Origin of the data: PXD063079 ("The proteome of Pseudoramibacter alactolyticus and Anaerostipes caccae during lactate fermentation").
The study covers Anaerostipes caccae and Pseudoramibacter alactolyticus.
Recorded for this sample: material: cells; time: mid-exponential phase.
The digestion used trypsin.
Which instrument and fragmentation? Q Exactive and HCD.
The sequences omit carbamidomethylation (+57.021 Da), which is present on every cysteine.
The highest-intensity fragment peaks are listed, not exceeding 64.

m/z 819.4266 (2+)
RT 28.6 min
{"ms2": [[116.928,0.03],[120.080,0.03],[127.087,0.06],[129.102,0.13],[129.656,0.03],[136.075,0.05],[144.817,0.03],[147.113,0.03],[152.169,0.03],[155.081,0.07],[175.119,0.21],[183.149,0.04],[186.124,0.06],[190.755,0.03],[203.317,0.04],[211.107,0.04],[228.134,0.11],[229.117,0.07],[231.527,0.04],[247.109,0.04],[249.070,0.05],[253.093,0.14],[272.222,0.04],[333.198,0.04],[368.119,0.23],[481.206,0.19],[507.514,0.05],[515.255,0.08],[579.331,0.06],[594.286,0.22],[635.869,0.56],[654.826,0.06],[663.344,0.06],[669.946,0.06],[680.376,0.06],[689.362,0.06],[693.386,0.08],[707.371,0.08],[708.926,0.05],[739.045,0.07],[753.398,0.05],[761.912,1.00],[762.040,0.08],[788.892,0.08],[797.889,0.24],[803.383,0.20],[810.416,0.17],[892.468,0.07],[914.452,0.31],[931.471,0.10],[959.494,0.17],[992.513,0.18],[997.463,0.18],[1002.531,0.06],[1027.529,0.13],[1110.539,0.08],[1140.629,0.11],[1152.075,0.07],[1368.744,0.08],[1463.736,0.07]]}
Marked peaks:
  175.119 y1 +R
  515.255 y5
  931.471 y8 +PYR
  579.331 y10^2+ +LL
  635.869 y11^2+ +L
  693.386 y12^2+ +D
  761.912 y13^2+ +H
  253.093 b2 +DH
  368.119 b3 +D
  481.206 b4 +L
  594.286 b5 +L
  707.371 b6 +L
  1463.736 b13
  914.452 y8-NH3
  1027.529 y9-NH3
  1140.629 y10-NH3
  1368.744 y12-NH3
  753.398 y13-NH3^2+
  689.362 b6-H2O
  810.416 p-H2O^2+
  127.087 internal PG-CO
  155.081 internal PG
  229.117 internal DL
  136.075 immonium Y
Best match: DHDLLLPYRPGGER
Certainty: 99%
Competing matches: -
Chemical formula: C72H112N22O22
Theoretical neutral mass: 1636.8322 Da
Matched intensity: 61%
Bonds covered: 8 of 13
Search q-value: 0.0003
Species: Anaerostipes caccae